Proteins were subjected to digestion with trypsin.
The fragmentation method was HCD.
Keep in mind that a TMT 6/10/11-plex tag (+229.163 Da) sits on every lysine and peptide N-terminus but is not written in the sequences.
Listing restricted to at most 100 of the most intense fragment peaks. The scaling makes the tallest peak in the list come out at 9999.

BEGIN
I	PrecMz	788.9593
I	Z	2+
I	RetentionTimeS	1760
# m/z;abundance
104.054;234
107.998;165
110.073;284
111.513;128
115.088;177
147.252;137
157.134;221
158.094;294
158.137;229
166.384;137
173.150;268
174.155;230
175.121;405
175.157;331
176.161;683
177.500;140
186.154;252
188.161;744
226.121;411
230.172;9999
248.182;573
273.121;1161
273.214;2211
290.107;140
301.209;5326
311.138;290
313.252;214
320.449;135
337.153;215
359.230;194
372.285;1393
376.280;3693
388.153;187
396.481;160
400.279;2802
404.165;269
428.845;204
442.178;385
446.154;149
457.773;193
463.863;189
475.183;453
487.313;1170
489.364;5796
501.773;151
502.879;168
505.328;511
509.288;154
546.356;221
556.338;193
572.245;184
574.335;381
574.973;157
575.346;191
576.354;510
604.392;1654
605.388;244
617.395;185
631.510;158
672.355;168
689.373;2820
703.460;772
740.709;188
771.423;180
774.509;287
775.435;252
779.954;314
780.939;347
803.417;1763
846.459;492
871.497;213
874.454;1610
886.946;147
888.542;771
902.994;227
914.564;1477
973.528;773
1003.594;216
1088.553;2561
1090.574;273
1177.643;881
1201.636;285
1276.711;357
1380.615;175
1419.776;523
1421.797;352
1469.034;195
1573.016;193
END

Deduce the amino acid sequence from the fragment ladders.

Since the precursor at m/z 788.9593 has charge 2+, its neutral mass is 1575.904 Da.

The y series is read from the C-terminus and starts from water plus a proton (19.018):
y1 376.280: +357.262 = K(+229.16)
y2 489.364: +113.084 = L/I
y3 604.392: +115.028 = D
y4 703.460: +99.068 = V
y6 888.542: +185.082 = a gap that fits A + N, or G + Q (order open)
y ion 1177.643: +289.101 = a gap that fits C + W (order open)
y ion 1276.711: +99.068 = V
Beyond the last y ion, up to the whole peptide (MH+): 300.20 = A with the terminal +229.16

b series | from N-terminus | start H+ (1.007):
b1 301.209: +300.202 = A with the terminal +229.16
b2 400.279: +99.070 = V
b3 487.313: +87.034 = S
b5 689.373: +202.060 = a gap that fits A + M, or C + V, or D + S (order open)
b6 803.417: +114.044 = N
b7 874.454: +71.037 = A
b8 973.528: +99.074 = V
b9 1088.553: +115.025 = D
b10 1201.636: +113.083 = L/I
Gap from the last b ion to MH+ - H2O: 357.26 = K(+229.16)

What the steps support is AVS{202.060}NAVDLK; they leave the rest open. L = Leu or Ile.

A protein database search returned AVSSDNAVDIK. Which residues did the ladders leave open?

SD weighs 202.059, for the gap of 202.060.
Its calculated mass is 1575.887 Da, and the precursor gives 1575.904.

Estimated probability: 99%
Explained peaks:
230.17	cleaved tag
273.21	a1
301.21	b1
372.29	a2
376.28	y1
388.15	internal-SDNA
400.28	b2
487.31	b3
489.36	y2
556.34	b4-H2O
604.39	y3
689.37	b5
703.46	y4
779.95	p-H2O(2+)
803.42	b6
846.46	a7
874.45	b7
888.54	y6
973.53	b8
1088.55	b9
1177.64	y9
1201.64	b10
1276.71	y10